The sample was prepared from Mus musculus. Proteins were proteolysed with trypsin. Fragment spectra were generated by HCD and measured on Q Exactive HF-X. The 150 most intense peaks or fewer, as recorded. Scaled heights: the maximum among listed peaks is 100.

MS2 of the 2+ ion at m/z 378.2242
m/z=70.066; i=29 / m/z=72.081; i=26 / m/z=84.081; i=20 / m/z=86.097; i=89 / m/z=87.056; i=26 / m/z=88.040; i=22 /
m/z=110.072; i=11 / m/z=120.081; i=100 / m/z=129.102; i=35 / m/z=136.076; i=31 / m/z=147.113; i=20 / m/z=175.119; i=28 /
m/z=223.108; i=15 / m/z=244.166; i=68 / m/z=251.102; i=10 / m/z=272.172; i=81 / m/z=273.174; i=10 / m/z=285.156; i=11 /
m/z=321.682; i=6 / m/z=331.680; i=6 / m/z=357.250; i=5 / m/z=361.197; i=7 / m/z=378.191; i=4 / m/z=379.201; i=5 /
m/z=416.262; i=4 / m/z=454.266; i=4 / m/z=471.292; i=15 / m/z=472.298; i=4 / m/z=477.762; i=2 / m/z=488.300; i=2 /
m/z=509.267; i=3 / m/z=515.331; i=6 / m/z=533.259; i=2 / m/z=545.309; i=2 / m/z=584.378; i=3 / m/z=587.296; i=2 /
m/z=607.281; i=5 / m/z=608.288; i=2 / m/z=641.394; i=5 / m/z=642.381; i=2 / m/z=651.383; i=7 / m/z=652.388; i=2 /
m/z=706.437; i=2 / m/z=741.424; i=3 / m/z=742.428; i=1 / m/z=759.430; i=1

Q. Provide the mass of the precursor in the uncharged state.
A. The calculation (m/z − 1.00728) × 2 returns 754.434 Da.

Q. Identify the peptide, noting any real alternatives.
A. NGLNIPK - 99%

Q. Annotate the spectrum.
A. immonium L/I = 86.097 | y2 = 244.166 | y1-H2O = 129.102 | immonium P = 70.066 | a1 = 87.056 | y1 = 147.113 | immonium K-NH3 = 84.081 | y4 = 471.292 | b3 = 285.156 | y3 = 357.250 | y6 = 641.394 | y4-NH3 = 454.266 | y4 iso1 = 472.298 | y5 = 584.378

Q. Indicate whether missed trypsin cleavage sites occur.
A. Count: 0.

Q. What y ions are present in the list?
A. y1, y2, y3, y4, y5 and y6.

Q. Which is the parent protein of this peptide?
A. Lysine-specific demethylase 4C (Kdm4c, Q8VCD7), residues 551 to 557.

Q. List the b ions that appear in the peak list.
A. b3.